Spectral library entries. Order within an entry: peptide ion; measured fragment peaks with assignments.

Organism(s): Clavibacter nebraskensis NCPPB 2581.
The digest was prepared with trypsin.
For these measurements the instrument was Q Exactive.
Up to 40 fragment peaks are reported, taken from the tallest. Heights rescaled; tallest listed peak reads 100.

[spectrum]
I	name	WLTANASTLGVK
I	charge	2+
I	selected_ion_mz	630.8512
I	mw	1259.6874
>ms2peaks
159.0915 3.35 (imm. W) | 170.0598 1.44 | 200.1431 2.25 | 227.1537 1.45 | 255.1487 8.21 | 272.1753 15.41 (a2)
283.1435 1.59 | 300.1699 4.19 (b2) | 303.2021 2.25 (y3) | 340.1650 1.21 | 366.1805 1.28 | 384.1917 1.01
401.2179 2.59 (b3) | 416.2859 3.41 (y4) | 517.3340 3.51 (y5) | 528.8049 1.19 (y11-H2O++) | 547.7964 1.37 | 600.3240 1.14
604.3670 9.94 (y6) | 613.3318 6.38 | 621.8447 1.97 (precursor-H2O++) | 623.3081 1.92 | 641.3225 1.86 | 659.3385 1.07
675.4025 10.08 (y7) | 680.3329 1.72 | 698.3421 2.58 | 716.3592 1.07 | 772.4194 2.88 (y8-NH3) | 779.3998 1.45
789.4441 24.34 (y8) | 797.4120 1.55 | 815.4260 1.71 | 860.4817 27.81 (y9) | 917.5026 1.67 | 943.5173 6.26 (y10-H2O)
961.5296 100.00 (y10) | 971.5143 2.86 | 1056.5991 4.10 (y11-H2O) | 1074.6116 21.48 (y11)
Conf.: 0.99

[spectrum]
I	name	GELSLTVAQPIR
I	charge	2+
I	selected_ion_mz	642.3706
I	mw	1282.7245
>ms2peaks
120.0813 1.36 | 175.1190 1.91 (y1) | 187.0714 2.62 (b2) | 195.0513 1.91 | 201.1237 2.38 (internal LS) | 210.0259 4.10
296.1966 1.11 | 300.1557 2.19 (b3) | 343.2007 1.75 | 368.2253 2.36 (y3-NH3) | 369.1747 2.55 (b4-H2O) | 385.2553 7.81 (y3)
387.1873 2.73 (b4) | 388.0128 1.55 | 390.0133 1.60 | 428.0667 5.67 | 454.2678 1.91 | 478.2760 2.32
513.3145 4.16 (y4) | 584.3527 33.06 (y5) | 683.4166 22.56 (y6) | 784.4670 100.00 (y7) | 793.3806 4.43 | 897.5397 28.91
937.6274 5.81 | 984.5666 47.73
Conf.: 0.99